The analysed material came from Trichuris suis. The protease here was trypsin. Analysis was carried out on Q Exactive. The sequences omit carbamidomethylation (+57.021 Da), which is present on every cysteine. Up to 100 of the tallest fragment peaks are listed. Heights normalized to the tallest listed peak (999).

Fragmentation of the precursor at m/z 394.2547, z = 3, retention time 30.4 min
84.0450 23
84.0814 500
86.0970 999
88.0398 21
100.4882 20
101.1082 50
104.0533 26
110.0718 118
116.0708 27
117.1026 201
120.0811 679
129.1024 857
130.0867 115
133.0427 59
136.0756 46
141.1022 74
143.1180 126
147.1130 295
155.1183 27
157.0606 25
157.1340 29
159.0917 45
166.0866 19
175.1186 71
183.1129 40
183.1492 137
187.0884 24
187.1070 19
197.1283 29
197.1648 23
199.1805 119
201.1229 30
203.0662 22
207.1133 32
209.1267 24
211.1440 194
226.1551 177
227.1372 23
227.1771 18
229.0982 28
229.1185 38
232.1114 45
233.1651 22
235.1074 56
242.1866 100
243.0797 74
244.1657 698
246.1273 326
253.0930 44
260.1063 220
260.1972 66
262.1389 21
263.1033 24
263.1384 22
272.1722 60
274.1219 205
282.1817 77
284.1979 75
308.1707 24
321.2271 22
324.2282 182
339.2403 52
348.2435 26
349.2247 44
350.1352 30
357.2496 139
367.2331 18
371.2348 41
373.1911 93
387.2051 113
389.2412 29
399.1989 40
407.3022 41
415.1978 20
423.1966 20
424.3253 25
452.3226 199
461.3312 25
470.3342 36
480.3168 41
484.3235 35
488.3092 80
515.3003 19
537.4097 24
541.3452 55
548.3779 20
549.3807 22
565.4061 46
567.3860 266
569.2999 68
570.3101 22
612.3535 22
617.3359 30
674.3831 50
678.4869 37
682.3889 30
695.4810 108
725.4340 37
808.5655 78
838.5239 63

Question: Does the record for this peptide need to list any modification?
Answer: No modifications to list.

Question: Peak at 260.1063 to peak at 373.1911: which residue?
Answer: Subtraction gives 113.0848, which matches the residue mass of leucine or isoleucine (L/I) (113.0841).

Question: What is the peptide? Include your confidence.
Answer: VCLLKPILPK
Posterior probability: 99%

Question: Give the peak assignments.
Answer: imm. K-NH3 (84.0814); imm. L/I (86.0970); imm. K (101.1082); y(1)-H2O (129.1024); y(1)-NH3 (130.0867); imm. C(cam) (133.0427); y(1) (147.1130); y(2)-H2O (226.1551); y(2)-NH3 (227.1372); a(2) (232.1114); y(2) (244.1657); b(2) (260.1063); y(5)^2+ (284.1979); PIL internal (324.2282); y(3)-H2O (339.2403); y(6)^2+ (348.2435); y(3) (357.2496); b(3) (373.1911); CLL internal (387.2051); y(4)-H2O (452.3226); y(8)^2+ (461.3312); y(4) (470.3342); CLLK internal (515.3003); y(9)^2+ (541.3452); y(5) (567.3860); y(6) (695.4810); y(7) (808.5655)

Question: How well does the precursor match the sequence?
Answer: The m/z calculates to 394.2544, so the error is +0.8 ppm.

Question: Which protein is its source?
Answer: JmjC domain-containing protein (M513_01322, A0A085MKA6), residues 1164 to 1173 (shared; other genes: 1).

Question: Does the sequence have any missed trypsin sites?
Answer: No missed cleavages.